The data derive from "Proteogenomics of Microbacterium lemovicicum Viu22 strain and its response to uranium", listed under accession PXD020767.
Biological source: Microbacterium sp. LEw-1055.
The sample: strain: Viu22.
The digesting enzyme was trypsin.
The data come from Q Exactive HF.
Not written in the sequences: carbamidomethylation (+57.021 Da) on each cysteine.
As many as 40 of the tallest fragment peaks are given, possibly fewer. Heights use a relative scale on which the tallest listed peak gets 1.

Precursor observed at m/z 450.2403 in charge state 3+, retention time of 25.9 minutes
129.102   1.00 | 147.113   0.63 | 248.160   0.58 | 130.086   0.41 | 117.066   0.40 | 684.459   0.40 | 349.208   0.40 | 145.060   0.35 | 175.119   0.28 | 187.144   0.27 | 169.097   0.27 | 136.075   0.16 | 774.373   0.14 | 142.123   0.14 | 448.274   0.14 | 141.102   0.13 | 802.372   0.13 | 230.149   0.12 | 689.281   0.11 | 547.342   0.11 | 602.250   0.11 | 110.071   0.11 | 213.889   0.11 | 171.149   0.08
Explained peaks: [(147.113, "y1 +K"), (248.160, "y2 +T"), (349.208, "y3 +T"), (448.274, "y4 +V"), (547.342, "y5 +V"), (145.060, "b2 +SG"), (602.250, "b6"), (689.281, "b7 +S"), (802.372, "b8 +L"), (129.102, "y1-H2O"), (130.086, "y1-NH3"), (230.149, "y2-H2O"), (117.066, "a2"), (774.373, "a8")]
Suggested sequence: SGADRDSLVVTTK
Chance of being right: 99%
Theoretical neutral mass: 1347.6994 Da; Precursor error: -0.2 ppm; Explained intensity: 70%; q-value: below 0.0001